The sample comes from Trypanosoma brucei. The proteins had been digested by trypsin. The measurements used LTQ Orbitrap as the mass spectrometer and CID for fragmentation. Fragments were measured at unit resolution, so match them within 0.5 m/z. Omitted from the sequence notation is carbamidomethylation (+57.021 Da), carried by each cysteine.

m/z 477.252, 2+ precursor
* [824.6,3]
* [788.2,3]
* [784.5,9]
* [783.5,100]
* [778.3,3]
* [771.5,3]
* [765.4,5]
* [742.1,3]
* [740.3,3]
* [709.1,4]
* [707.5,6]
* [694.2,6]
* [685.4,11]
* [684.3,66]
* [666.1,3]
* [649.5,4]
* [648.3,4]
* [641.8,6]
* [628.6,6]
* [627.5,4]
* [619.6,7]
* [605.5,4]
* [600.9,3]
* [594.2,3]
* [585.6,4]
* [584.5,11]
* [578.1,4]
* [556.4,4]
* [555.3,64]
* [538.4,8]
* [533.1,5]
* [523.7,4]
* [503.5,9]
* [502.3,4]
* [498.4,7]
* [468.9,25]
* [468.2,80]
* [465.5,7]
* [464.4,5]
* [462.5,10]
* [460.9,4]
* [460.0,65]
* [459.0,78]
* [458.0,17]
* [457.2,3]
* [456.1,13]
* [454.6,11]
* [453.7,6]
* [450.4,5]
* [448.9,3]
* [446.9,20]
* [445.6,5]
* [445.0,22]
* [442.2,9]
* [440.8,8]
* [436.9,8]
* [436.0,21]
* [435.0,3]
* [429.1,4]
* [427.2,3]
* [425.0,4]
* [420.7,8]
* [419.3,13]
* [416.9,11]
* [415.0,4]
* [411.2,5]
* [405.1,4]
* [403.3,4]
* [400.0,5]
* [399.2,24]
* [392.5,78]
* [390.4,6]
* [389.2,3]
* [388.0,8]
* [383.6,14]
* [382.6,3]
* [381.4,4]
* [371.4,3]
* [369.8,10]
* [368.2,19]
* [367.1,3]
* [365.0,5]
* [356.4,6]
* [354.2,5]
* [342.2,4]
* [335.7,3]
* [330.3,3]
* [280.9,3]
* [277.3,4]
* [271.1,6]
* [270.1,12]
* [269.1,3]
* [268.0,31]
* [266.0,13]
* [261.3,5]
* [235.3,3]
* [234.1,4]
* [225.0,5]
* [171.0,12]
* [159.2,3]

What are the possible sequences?
GIVEGYSTK
Estimated confidence: almost certain
Other possibilities: none in contention

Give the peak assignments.
555.3 is y5; 684.3 is y6; 783.5 is y7; 392.5 is y7(2+); 171.0 is b2; 270.1 is b3; 399.2 is b4; 456.1 is b5; 468.2 is parent-H2O(2+); 457.2 is b5 iso1; 556.4 is y5 iso1; 685.4 is y6 iso1; 784.5 is y7 iso1

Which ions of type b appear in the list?
b2, b3, b4 and b5.

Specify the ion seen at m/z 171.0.
The ion at m/z 171.0 is b2, corresponding to the first 2 residues (GI), charge 1+.

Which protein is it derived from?
Uncharacterized protein (Tb03.25B21.124, Q57XJ6), residues 235 to 243.

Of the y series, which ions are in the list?
y5, y6 and y7.